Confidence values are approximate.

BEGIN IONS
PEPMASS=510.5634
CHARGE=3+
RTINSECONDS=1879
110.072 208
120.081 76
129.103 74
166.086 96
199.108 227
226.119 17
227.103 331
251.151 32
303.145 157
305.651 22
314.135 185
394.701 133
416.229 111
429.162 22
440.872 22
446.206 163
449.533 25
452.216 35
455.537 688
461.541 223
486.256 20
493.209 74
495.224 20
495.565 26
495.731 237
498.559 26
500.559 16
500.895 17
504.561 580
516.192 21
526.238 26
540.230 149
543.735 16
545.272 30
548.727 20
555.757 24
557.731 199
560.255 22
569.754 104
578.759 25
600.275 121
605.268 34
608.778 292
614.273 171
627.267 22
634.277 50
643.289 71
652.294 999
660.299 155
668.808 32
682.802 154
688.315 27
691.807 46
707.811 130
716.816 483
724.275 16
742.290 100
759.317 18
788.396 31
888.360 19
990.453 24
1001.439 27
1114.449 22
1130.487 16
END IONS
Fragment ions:
- immonium H, 110.072
- immonium F, 120.081
- y1, 166.086
- a2, 199.108
- b2, 227.103
- internal-IH, 251.151
- y2, 303.145
- b3, 314.135
- y6++, 394.701
- y3, 416.229
- internal-PESD, 429.162
- y7++, 452.216
- internal-KDEI, 486.256
- b9++, 493.209
- internal-DEIH, 495.224
- y8++, 495.731
- precursor-H2O+++, 504.561
- b5, 540.230
- y4, 545.272
- b10-H2O++, 548.727
- b10++, 557.731
- y9++, 560.255
- b11-H2O++, 605.268
- y10++, 608.778
- b11++, 614.273
- b6, 627.267
- y11-H2O++, 643.289
- y11++, 652.294
- y5, 660.299
- b12++, 682.802
- y12-H2O++, 707.811
- y12++, 716.816
- b7-H2O, 724.275
- b7, 742.290
- y6, 788.396
- y8, 990.453
- b10, 1114.449
Ranking: {"PESPESDKDEIHF": 0.99}
Precursor mass error: +0.1 ppm | Explained intensity: 75% | Neutral mass: 1528.668 Da | Order taken from the database: none

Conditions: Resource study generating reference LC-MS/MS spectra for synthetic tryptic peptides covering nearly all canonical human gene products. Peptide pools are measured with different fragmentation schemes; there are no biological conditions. Fragmentation mode: HCD. The peptides are synthetic standards.